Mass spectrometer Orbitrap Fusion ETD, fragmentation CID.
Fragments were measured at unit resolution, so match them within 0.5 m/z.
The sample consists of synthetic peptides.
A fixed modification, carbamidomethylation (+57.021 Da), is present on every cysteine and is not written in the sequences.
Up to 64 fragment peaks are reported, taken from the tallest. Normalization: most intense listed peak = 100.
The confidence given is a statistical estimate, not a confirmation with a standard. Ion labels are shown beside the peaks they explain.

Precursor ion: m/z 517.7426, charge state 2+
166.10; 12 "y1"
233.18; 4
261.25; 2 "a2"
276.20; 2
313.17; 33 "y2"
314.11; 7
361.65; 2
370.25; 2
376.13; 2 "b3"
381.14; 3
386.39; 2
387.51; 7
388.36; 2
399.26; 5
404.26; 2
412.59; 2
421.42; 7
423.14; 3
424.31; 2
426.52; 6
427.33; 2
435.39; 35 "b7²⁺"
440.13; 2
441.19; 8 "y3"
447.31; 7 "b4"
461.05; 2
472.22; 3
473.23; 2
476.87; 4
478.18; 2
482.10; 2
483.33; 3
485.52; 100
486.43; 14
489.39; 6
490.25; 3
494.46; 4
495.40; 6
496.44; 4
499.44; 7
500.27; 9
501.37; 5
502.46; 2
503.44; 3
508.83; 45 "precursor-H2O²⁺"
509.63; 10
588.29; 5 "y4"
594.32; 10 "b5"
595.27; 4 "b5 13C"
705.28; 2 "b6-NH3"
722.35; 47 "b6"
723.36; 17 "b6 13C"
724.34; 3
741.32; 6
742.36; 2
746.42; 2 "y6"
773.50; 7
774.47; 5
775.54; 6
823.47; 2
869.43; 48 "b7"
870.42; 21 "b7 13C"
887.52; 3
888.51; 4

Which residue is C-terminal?
Phenylalanine, symbol F.

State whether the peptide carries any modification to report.
No, none to report.

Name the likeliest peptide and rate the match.
  KCSAFQFF - 0.99